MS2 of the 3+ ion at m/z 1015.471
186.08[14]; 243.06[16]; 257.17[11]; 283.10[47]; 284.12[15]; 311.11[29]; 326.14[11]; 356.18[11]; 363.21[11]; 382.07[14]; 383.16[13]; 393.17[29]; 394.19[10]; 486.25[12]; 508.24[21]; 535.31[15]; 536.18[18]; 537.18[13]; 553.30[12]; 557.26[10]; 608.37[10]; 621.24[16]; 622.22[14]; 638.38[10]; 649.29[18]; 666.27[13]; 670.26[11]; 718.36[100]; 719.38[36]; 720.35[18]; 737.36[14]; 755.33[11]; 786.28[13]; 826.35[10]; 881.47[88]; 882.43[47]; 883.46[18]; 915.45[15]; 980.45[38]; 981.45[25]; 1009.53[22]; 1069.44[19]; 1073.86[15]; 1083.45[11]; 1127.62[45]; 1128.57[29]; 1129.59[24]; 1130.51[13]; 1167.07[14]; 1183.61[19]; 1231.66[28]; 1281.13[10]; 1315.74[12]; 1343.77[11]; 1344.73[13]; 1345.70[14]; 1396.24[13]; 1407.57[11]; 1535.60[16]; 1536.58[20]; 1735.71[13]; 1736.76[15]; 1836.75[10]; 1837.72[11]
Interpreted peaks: [(283.10, "a2"), (311.11, "b2"), (382.07, "b3"), (393.17, "y3"), (394.19, "y3 isotope"), (508.24, "y4"), (536.18, "b5-NH3"), (553.30, "b5"), (621.24, "y5"), (649.29, "b6-NH3"), (666.27, "b6"), (718.36, "y6"), (719.38, "y6 isotope"), (737.36, "b7"), (755.33, "b17++"), (881.47, "y7"), (882.43, "y7 isotope"), (980.45, "y8"), (981.45, "y8 isotope"), (1127.62, "y9"), (1128.57, "y9 isotope"), (1535.60, "y10"), (1735.71, "y12"), (1736.76, "y12 isotope"), (1836.75, "y13"), (1837.72, "y13 isotope")]
Candidate sequences:
1. YFAGNLASGGAAGATSLC[Glutathione]FVYPLDFAR (90%)
Cleavages seen: 15 of 26
Stretches of unproven order: Y1-F2, G4-N5, S8-A14, S16-L17, F25-R27

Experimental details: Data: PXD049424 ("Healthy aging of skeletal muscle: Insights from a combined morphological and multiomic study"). This one is from Homo sapiens. The digestion used trypsin. How were the spectra acquired? On Orbitrap Fusion Lumos, using HCD. Expect fragment mass errors of up to 0.5 m/z.